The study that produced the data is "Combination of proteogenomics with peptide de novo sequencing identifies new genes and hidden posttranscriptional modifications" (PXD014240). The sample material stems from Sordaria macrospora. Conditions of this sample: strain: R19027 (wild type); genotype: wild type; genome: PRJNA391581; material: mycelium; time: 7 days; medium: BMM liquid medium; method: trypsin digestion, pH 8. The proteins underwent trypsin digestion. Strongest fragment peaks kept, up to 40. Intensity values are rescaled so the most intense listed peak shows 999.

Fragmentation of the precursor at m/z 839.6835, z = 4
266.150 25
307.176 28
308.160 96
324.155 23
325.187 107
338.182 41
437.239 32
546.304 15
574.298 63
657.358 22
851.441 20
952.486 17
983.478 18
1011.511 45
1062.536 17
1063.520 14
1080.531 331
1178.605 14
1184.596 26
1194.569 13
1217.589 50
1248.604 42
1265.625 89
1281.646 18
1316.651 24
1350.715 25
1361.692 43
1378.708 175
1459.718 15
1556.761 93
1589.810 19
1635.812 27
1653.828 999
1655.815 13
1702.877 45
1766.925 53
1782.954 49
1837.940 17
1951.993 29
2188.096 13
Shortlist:
* NPLPPHYKDITQNAIPPELHPSNTTIEYR (prob. 90%)
Mods: none
Chemical formula: C151H231N41O46
Calculated monoisotopic mass: 3354.6997 Da
Precursor mass error: +1.5 ppm
Matched intensity: 74%
Cleavages seen: 12 of 28
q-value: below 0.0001
Source protein: Protein transport protein SEC23 (SMACR_04008, A0A8S8ZPE0)
Neutral mass: 3354.705 Da
Peak assignments:
  338.182 y(2)
  983.478 y(8)
  1080.531 y(9)
  1217.589 y(10)
  1459.718 y(12)
  1556.761 y(13)
  1653.828 y(14)
  1837.940 y(16)
  1951.993 y(17)
  325.187 b(3)
  1062.536 b(9)
  1589.810 b(14)
  1702.877 b(15)
  1635.812 y(14)-H2O
  307.176 b(3)-H2O
  308.160 b(3)-NH3
  1178.605 b(21)-NH3 2+
  324.155 int(PPE)
  437.239 int(IPPE)
  574.298 int(PPELH)